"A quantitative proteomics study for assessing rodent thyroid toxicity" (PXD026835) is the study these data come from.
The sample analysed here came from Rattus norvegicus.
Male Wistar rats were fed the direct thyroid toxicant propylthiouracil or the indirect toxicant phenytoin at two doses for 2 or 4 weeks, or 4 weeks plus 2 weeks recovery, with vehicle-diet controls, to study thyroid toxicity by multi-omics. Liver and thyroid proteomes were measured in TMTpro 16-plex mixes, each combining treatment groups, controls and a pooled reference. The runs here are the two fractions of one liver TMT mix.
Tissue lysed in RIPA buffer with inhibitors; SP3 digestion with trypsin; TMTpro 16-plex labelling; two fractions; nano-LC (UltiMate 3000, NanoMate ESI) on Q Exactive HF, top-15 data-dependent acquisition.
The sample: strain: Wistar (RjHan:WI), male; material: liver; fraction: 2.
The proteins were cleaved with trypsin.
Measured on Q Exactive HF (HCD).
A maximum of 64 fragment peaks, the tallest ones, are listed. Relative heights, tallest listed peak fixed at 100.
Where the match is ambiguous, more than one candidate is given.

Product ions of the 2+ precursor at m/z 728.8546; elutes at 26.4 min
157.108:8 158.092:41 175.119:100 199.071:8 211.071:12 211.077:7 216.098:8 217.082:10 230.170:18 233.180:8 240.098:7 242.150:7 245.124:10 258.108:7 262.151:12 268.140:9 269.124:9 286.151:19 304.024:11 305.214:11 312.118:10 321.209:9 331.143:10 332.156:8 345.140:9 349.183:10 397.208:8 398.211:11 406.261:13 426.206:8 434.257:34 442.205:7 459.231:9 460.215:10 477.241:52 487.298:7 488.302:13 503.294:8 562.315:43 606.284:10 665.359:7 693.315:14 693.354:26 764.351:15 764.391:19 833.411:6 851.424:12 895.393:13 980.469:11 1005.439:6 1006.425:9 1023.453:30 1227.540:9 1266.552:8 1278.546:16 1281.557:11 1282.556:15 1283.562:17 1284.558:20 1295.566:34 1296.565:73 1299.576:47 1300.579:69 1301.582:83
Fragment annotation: 175.12 y1 +R, 262.15 y2 +S, 349.18 y3 +S, 477.24 y4 +Q, 606.28 y5 +E, 693.32 y6 +S, 764.35 y7 +A, 895.39 y8 +M, 1023.45 y9 +Q, 434.26 b1 +[TMTpro]-E, 562.32 b2 +Q, 693.35 b3 +M, 764.39 b4 +A, 851.42 b5 +S, 980.47 b6 +E, 157.11 y1-H2O, 158.09 y1-NH3, 245.12 y2-NH3, 332.16 y3-NH3, 459.23 y4-H2O, 460.22 y4-NH3, 1005.44 y9-H2O, 1006.43 y9-NH3, 833.41 b5-H2O, 406.26 a1, 665.36 a3, 199.07 int SE-H2O, 216.10 int QS, 217.08 int SE, 240.10 int EQ-H2O, 258.11 int EQ, 331.14 int QMA, 345.14 int SEQ, 305.21 tag ion
Leading candidate: [TMTpro]-EQMASEQSSR
Conf.: 99%
Other contenders: none
Modified residues: a TMTpro tag on the N-terminus | Molecular formula: C51[13C]7H98N16[15N]2O23S | Monoisotopic mass: 1455.6948 Da | Intensity explained: 51% | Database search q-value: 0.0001 | Species: Rattus norvegicus | Neutral mass: 1455.695 Da | Stretches of unproven order: none